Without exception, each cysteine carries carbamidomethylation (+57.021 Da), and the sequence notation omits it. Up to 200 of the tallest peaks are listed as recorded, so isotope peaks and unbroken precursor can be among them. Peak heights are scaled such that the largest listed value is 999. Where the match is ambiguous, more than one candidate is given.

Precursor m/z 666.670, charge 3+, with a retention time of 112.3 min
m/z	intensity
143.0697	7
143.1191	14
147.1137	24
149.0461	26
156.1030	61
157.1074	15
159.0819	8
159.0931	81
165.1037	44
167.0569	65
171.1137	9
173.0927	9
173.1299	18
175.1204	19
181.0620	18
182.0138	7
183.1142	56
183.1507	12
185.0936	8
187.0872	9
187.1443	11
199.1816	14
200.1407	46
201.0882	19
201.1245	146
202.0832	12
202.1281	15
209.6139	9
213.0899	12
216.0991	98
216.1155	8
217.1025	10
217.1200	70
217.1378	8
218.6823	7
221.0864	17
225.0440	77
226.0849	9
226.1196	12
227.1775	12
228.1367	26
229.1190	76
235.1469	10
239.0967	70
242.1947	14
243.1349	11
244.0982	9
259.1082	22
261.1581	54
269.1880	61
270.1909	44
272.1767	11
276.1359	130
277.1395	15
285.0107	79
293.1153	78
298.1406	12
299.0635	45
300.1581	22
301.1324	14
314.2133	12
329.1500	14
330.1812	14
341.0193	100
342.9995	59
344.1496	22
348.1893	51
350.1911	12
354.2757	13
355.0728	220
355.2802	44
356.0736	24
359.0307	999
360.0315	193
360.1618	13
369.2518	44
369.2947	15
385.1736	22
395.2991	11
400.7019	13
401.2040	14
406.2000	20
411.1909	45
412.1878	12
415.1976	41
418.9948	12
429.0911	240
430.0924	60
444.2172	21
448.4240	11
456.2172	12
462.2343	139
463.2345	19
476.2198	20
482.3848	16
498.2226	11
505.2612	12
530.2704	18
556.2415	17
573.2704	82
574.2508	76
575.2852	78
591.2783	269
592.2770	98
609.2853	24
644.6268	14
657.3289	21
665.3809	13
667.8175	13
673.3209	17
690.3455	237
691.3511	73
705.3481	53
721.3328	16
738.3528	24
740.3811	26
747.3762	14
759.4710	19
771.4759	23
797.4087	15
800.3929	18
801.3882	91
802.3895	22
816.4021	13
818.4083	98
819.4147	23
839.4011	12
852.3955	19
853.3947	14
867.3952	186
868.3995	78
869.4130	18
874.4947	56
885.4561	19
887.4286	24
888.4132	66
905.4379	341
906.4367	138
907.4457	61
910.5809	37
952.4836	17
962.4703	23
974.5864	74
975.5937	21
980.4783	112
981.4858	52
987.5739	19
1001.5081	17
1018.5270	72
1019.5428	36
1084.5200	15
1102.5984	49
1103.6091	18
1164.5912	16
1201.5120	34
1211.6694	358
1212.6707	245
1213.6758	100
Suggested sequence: FQAEVYELLSQVENSNK (confident)
Calculated mass: 1996.9742 Da | Explained intensity: 36% | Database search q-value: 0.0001 | Order not fixed by the main ion series: F1-Q2, A3-E4
Peak assignments: y1 = 147.1137 | b2-NH3 = 259.1082 | y2 = 261.1581 | b2 = 276.1359 | b2 13C = 277.1395 | int AEV = 300.1581 | int QAE = 329.1500 | y3-H2O = 330.1812 | y3 = 348.1893 | y7-H2O 2+ = 400.7019 | y7-H2O 2+ 13C = 401.2040 | int YEL = 406.2000 | y4 = 462.2343 | y4 13C = 463.2345 | b4 = 476.2198 | y5-H2O = 573.2704 | y5-NH3 = 574.2508 | b5 = 575.2852 | y5 = 591.2783 | y5 13C = 592.2770 | y6-NH3 = 673.3209 | y6 = 690.3455 | y6 13C = 691.3511 | b6-NH3 = 721.3328 | b6 = 738.3528 | y7-H2O = 800.3929 | y7-NH3 = 801.3882 | y7-NH3 13C = 802.3895 | y7 = 818.4083 | y7 13C = 819.4147 | a7 = 839.4011 | b7 = 867.3952 | b7 13C = 868.3995 | y8-H2O = 887.4286 | y8-NH3 = 888.4132 | y8 = 905.4379 | y8 13C = 906.4367 | y8 13C2 = 907.4457 | a8 = 952.4836 | b8-H2O = 962.4703 | b8 = 980.4783 | b8 13C = 981.4858 | y9-NH3 = 1001.5081 | y9 = 1018.5270

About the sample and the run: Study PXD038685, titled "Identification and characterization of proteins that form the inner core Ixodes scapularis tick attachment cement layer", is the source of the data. Species listed for the study: Ixodes scapularis and Oryctolagus cuniculus. The sample: extract: urea protein extract, trypsin digest. Proteins were proteolysed with trypsin. Spectra from Q Exactive HF.